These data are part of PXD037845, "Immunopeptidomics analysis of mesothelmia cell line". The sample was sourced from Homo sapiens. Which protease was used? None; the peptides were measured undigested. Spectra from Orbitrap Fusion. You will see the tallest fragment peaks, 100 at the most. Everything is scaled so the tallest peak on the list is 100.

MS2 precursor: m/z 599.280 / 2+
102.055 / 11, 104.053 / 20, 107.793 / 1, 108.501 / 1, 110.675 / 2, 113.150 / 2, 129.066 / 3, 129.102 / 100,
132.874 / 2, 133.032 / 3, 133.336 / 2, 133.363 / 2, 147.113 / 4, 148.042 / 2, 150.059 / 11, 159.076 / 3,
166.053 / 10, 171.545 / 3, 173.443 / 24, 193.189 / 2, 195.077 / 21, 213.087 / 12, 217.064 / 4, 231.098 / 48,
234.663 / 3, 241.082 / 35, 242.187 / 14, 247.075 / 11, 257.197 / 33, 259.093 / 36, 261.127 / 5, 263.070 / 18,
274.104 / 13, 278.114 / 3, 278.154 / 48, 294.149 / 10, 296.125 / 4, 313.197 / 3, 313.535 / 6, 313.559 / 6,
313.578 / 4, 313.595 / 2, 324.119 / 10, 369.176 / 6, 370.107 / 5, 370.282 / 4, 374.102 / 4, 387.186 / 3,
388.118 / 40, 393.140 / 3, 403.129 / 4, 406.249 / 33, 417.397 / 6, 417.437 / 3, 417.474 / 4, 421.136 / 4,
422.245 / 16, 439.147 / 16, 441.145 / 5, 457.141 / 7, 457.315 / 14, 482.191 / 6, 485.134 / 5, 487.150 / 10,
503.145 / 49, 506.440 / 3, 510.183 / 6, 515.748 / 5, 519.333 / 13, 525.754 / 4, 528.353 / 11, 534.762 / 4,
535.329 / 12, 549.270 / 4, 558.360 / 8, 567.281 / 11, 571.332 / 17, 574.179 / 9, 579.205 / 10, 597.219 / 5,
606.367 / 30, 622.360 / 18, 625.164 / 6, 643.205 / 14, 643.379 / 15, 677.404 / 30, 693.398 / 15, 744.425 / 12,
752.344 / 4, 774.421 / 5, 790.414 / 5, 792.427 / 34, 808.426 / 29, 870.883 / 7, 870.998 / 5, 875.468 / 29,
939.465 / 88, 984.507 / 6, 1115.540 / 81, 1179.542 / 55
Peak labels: 939.465 y8+; 503.145 b4-H2O+; 231.098 a2+; 278.154 y2+; 388.118 b3-H2O+; 259.093 b2+; 241.082 b2-H2O+; 792.427 y7+; 406.249 y3+; 606.367 y5+; 677.404 y6+; 875.468 y8-CH4SO+; 104.053 Imm-M; 457.315 int(SIKK); 519.333 y4+; 274.104 int(DAS); 102.055 a1+; 150.059 y1+; 567.281 precursor-CH4SO++; 574.179 b5-H2O+; 984.507 b9-CH4SO+; 774.421 y7-H2O+; 515.748 b9-H2O++; 261.127 y2-NH3+; 525.754 y9-H2O++; 370.282 int(IKK); 534.762 y9++; 387.186 int(DASI)
What it could be:
* EEM[+15.9949]DASIKKM | almost certain, 99%
Formula: C48H84N12O19S2
Theoretical neutral mass: 1196.5417 Da
Cleavages seen: 9 of 9
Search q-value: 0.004
Protein match: Spermatogenesis-associated serine-rich protein 2 (SPATS2, Q86XZ4)
Protein positions: 261-270
Taxon: Homo sapiens
Neutral mass: 1196.545 Da